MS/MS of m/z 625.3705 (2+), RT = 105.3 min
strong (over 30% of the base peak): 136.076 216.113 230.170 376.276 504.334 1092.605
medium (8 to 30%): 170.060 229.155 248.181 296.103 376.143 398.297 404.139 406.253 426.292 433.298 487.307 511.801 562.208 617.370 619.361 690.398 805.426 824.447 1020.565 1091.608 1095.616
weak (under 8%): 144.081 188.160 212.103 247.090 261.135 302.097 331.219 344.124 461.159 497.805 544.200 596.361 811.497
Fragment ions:
mz,ion
136.08,immonium Y
230.17,cleaved tag
376.28,y_1
398.30,a_2
426.29,b_2
433.30,y_2
596.36,y_3
824.45,y_6
Interpretation: [+229.1629]-PVGGNYGK[+229.1629]
Certainty: 98%
PTMs: a TMT 6/10/11-plex tag on the N-terminus and a TMT 6/10/11-plex tag on K8
Formula: C51[13C]8H94N12[15N]2O15
Theoretical neutral mass: 1248.7232 Da
Precursor mass error: +2.6 ppm
Share of listed intensity explained: 39%
Measured neutral mass: 1248.726 Da

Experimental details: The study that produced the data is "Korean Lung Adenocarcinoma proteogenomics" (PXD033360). Species: Homo sapiens. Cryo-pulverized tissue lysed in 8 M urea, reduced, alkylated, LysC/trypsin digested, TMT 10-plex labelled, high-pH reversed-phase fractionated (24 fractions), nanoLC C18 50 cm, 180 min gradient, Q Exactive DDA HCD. The sample: material: lung tissue; clinical group: never-smoker lung adenocarcinoma without EGFR or ALK alteration; extract: tryptic peptides, high-pH reversed-phase fraction, global proteome; fraction: 10. The digesting enzyme was trypsin. The peptide ions were fragmented by HCD; the mass spectrometer was Q Exactive.